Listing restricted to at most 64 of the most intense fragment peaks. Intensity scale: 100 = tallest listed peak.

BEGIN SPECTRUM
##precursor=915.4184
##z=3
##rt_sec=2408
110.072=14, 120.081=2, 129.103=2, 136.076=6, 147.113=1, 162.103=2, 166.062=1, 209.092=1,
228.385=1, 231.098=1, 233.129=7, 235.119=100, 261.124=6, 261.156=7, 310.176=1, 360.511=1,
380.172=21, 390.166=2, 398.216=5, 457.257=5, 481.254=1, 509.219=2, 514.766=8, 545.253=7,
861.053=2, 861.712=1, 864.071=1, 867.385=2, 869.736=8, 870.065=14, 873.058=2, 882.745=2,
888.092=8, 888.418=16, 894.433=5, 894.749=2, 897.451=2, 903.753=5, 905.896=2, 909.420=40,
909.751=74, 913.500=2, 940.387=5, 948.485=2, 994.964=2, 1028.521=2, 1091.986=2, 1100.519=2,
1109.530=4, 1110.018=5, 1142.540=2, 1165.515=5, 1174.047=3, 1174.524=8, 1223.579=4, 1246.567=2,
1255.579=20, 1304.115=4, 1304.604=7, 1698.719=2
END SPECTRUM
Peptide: HPYETQSDSFYFVDDRLVM[Oxidation]HNK [secure, 99%]
PTMs: oxidation on M19
Formula: C122H174N32O39S
Calculated monoisotopic mass: 2743.2337 Da
Precursor mass error: -0.1 ppm
Explained intensity: 83%
Source protein: Protein unc-119 homolog A (UNC119, Q13432)
Position in protein: 210-231
Protein's organism: Homo sapiens
Residues the ladder does not order: T5-Q6, S7-D14, R16-V18
Peak annotations:
m/z 147.11: y1 +K
m/z 261.16: y2 +N
m/z 398.22: y3 +H
m/z 545.25: y4 +M[Oxidation]
m/z 913.50: y7 +RLV
m/z 457.26: y7^2
m/z 1028.52: y8 +D
m/z 514.77: y8^2
m/z 994.96: y16^2
m/z 1109.53: y18^2 +TQ
m/z 1174.05: y19^2 +E
m/z 1255.58: y20^2 +Y
m/z 1304.12: y21^2 +P
m/z 869.74: y21^3
m/z 235.12: b2 +HP
m/z 1100.52: b18^2
m/z 129.10: y1-H2O
m/z 481.25: y4-CH4SO
m/z 1223.58: y20-CH4SO^2
m/z 1246.57: y20-H2O^2
m/z 380.17: b3-H2O
m/z 509.22: b4-H2O
m/z 940.39: b8-H2O
m/z 1698.72: b14-H2O
m/z 1091.99: b18-NH3^2
m/z 1165.52: b19-NH3^2
m/z 909.42: precursor-H2O^3
m/z 909.75: precursor-NH3^3
m/z 231.10: ET internal
m/z 233.13: PY-CO internal
m/z 261.12: PY internal
m/z 390.17: PYE internal
m/z 110.07: imm. H
m/z 120.08: imm. F
m/z 136.08: imm. Y
m/z 870.07: y21^3+i

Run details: Organism of origin: Homo sapiens. Digestion was done with trypsin. Fragmentation used: HCD.